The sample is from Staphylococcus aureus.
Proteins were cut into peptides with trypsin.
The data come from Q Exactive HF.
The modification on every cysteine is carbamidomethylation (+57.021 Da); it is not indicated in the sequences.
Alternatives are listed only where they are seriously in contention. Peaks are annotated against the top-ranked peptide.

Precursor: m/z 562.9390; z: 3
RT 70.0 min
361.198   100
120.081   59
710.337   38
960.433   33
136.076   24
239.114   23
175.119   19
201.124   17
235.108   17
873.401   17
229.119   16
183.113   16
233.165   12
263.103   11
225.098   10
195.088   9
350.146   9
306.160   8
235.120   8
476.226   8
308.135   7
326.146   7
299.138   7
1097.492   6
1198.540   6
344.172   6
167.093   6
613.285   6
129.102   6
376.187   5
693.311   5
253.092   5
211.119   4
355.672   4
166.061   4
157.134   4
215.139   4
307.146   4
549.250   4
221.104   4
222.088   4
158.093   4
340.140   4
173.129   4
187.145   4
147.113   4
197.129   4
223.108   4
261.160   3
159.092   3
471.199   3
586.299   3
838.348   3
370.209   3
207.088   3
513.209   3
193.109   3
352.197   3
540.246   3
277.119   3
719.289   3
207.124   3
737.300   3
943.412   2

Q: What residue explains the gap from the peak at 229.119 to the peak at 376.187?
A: For a gap of 147.068, the match is phenylalanine (F), with residue mass 147.068.

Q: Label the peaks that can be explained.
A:
y(2) 361.20
imm. F 120.08
y(5) 710.34
y(7) 960.43
imm. Y 136.08
internal TH 239.11
y(1) 175.12
a(2) 201.12
internal DF-CO 235.11
y(6) 873.40
b(2) 229.12
internal FI-CO 233.17
internal DF 263.10
internal HS 225.10
internal PHD 350.15
internal PH 235.12
y(3) 476.23
internal THS-H2O 308.14
internal THS 326.15
y(8) 1097.49
y(9) 1198.54
y(2)-NH3 344.17
y(4) 613.29
b(3) 376.19
y(5)-NH3 693.31
internal HD 253.09
internal TH-CO 211.12
y(5)++ 355.67
internal IT 215.14
y(4)++ 307.15
y(8)++ 549.25
internal TH-H2O 221.10
y(1)-NH3 158.09
internal IT-CO 187.15
internal IT-H2O 197.13
internal FI 261.16
imm. W 159.09
internal HS-H2O 207.09
internal YPHD 513.21
internal ITH 352.20
y(8)-H2O++ 540.25
internal PH-CO 207.12
y(7)-NH3 943.41

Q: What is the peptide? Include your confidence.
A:
1) LDFITHSYPHDWR (0.99)

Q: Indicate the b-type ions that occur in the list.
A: b2 and b3.

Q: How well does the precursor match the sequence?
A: The calculated value is m/z 562.9390, and the resulting error is +0.1 ppm.

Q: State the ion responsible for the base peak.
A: The m/z 361.198 peak is y(2), meaning the last 2 residues (WR), charge 1+.

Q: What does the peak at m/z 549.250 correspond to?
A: m/z 549.250 corresponds to y(8)++, i.e. the last 8 residues (HSYPHDWR), charge 2+.